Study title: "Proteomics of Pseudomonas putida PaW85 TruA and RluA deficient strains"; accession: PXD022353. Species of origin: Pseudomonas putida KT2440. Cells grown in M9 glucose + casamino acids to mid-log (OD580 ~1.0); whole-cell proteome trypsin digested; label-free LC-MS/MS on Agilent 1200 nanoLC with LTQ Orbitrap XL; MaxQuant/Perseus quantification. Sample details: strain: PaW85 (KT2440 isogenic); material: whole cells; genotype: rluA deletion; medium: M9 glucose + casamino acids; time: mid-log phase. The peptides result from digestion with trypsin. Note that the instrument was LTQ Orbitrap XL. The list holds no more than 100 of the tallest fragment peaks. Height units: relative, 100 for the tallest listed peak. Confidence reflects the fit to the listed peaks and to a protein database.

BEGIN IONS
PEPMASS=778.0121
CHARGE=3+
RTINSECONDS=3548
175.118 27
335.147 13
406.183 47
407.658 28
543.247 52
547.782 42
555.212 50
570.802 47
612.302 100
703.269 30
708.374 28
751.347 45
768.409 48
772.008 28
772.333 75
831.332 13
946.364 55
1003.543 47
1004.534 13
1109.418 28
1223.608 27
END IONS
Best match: VTVRHDLSEGEYDQC(cam)HAC(cam)R
Conf.: very strong
Runners-up: none in contention
Calculated monoisotopic mass: 2331.0121 Da
Precursor error: +1.0 ppm
Matched intensity: 82%
Bonds covered: 10 of 18
Protein: tRNA uridine(34) hydroxylase (trhO, Q88M17)
Species: Pseudomonas putida
Order not fixed by the main ion series: V1-D6, L7-G10
Annotation: 175.12: y1 | 335.15: y2 | 406.18: y3 | 407.66: y6-NH3^2+ | 543.25: y4 | 547.78: b10^2+ | 555.21: y8^2+ | 612.30: b11^2+ | 703.27: y5 | 708.37: b6 | 751.35: b13^2+ | 772.01: precursor-H2O^3+ | 772.33: precursor-NH3^3+ | 831.33: y6 | 946.36: y7 | 1109.42: y8 | 1223.61: b11